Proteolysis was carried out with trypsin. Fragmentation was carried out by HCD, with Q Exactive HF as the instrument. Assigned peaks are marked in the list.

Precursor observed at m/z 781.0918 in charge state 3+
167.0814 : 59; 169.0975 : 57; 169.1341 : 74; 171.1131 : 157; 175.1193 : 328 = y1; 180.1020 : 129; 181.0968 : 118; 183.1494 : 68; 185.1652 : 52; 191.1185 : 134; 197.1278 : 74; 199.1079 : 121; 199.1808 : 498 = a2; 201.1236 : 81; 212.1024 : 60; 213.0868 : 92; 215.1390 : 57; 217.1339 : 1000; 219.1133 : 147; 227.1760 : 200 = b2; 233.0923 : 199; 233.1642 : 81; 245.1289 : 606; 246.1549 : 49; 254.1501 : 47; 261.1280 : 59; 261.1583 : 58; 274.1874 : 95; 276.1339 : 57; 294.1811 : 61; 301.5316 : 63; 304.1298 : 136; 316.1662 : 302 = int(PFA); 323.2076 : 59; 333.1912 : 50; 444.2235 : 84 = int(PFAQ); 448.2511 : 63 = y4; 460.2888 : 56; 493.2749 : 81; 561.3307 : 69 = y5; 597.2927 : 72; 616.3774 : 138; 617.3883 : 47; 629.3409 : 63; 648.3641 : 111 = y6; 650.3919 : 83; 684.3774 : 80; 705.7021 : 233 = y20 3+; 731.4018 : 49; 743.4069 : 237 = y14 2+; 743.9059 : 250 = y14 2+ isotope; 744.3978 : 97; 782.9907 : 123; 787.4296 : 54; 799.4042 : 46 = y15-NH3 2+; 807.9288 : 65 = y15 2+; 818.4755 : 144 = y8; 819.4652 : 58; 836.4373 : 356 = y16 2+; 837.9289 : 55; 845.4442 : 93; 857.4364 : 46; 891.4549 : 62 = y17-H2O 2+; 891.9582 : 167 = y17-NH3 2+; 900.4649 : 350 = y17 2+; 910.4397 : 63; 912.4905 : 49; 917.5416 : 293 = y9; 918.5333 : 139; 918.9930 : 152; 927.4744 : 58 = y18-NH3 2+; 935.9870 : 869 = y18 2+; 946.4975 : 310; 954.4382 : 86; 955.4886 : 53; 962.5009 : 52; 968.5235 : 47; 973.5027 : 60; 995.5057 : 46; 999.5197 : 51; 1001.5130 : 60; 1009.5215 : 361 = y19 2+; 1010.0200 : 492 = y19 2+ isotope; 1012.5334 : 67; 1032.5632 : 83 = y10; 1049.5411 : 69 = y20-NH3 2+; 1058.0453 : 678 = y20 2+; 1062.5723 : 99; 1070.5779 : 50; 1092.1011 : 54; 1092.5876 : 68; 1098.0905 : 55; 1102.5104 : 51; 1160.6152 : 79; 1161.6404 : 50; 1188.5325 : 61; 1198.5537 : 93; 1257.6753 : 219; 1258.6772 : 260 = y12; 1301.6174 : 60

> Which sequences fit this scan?
LLPFAQGEARPEDVGLSLATTR, probability 0.99